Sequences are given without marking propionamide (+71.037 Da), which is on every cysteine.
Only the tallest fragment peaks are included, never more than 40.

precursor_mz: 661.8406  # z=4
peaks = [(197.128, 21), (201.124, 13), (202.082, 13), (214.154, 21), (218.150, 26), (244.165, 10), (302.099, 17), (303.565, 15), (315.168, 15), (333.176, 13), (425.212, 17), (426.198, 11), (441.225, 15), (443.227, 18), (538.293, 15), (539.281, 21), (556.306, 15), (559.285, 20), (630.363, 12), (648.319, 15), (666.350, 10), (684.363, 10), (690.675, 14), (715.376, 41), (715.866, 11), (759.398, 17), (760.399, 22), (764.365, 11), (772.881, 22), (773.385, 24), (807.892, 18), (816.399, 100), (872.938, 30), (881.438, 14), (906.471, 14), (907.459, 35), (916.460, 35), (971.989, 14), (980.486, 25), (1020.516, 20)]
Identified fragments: y2 218.150 | y3 333.176 | y13^2 715.376 | y14^2 772.881 | y15^2 816.399 | y16^2 872.938 | y17^2 916.460 | y18^2 980.486 | b4 443.227 | b5 556.306 | b6 684.363 | y2-NH3 201.124 | y3-H2O 315.168 | y14-NH3^2 764.365 | y15-NH3^2 807.892 | y17-H2O^2 907.459 | y18-NH3^2 971.989 | b4-H2O 425.212 | b4-NH3 426.198 | b5-H2O 538.293 | b5-NH3 539.281 | b6-H2O 666.350 | b8-H2O 881.438 | a2 214.154 | int(SN) 202.082 | y14^2 M+1 773.385
Leading candidate: QISNLQQSISDAEQRGENALKDAK as its M+1 isotope 90%
Modified residues: none | Chemical formula: C108H183N35O42 | Intensity explained: 73% | Measured neutral mass: 2643.333 Da (M+1 peak)

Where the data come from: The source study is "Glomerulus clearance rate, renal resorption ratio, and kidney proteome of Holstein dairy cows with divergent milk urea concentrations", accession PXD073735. Organism: Bos taurus. Experimental condition: strain: German Holstein; material: kidney cortex and medulla; medium: total mixed ration, 15% crude protein. Proteins were cut into peptides with trypsin. Mass spectrometer used: Q Exactive HF.